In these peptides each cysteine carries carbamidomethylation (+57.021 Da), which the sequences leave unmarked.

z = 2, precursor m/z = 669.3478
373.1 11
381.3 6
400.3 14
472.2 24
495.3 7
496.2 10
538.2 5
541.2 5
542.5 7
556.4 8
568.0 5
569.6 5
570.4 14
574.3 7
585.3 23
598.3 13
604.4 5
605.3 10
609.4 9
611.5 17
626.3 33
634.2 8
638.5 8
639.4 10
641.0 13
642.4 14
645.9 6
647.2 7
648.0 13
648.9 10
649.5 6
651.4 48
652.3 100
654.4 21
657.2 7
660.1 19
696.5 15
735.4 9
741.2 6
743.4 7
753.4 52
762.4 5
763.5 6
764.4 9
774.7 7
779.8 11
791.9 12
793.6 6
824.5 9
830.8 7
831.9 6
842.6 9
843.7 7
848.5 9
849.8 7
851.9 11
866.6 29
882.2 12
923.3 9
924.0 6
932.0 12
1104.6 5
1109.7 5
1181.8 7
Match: (carb)-ITDVLGSIDFSK
Confidence: 85%
Formula: C59H96N14O21
Precursor mass error: -4.8 ppm
Protein: SPbeta prophage-derived uncharacterized protein YopQ (yopQ, O34448)
Location: 415-426
Residues the ladder does not order: I1-D3, S11-K12
Labelled peaks: {"b3": 373.1, "y3": 381.3, "b4": 472.2, "y4": 496.2, "b5": 585.3, "y5": 609.4, "b6": 642.4, "y6": 696.5, "y7-H2O": 735.4, "y7": 753.4, "b8-H2O": 824.5, "b8": 842.6, "y8-H2O": 848.5, "y8": 866.6, "b10": 1104.6}

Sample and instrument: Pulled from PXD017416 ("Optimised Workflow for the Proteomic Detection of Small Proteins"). Origin (species): Bacillus subtilis subsp. subtilis str. 168. Recorded for this sample: strain: 168 trp+; material: cells; extract: Lys-C digest; method: LTQ Orbitrap Elite, CID. Frag. method: CID. Expect fragment mass errors of up to 0.5 m/z.